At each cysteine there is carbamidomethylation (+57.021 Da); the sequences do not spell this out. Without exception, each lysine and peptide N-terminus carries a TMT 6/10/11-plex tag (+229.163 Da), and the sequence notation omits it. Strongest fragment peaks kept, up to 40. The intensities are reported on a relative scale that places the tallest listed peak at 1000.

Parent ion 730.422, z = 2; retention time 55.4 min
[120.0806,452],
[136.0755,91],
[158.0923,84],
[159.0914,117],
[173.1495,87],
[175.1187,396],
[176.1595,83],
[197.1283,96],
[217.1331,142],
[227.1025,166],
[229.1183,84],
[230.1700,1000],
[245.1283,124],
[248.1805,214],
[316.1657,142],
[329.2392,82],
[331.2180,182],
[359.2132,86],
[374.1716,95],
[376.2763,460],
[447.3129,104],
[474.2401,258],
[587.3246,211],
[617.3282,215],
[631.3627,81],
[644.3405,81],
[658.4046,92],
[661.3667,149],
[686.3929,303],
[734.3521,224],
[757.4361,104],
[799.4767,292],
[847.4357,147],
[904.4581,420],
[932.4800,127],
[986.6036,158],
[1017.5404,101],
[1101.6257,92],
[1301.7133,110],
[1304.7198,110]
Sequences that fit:
* EDLVLPEFLR (0.99)
Modified residues: only the fixed ones
Molecular formula: C65[13C]4H111N14[15N]O19
Explained intensity: 51%
Cleavages seen: 6 of 9
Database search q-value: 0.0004
Protein match: Regulator of G-protein signaling 12 (Rgs12, O08774)
Organism: Rattus norvegicus
Observed mass: 1458.829 Da
Order not fixed by the main ion series: P6-L9
Labelled peaks: 175.1187 is y1, 661.3667 is y5, 986.6036 is y8, 1101.6257 is y9, 359.2132 is b1, 474.2401 is b2, 587.3246 is b3, 686.3929 is b4, 799.4767 is b5, 158.0923 is y1-NH3, 644.3405 is y5-NH3, 331.2180 is a1, 374.1716 is int. PEF, 120.0806 is imm F, 230.1700 is cleaved tag

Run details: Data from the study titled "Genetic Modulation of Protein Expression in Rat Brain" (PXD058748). The sample is from Rattus norvegicus. Conditions of this sample: material: whole brain. The protease here was trypsin. Spectra were recorded on Orbitrap Fusion using HCD fragmentation.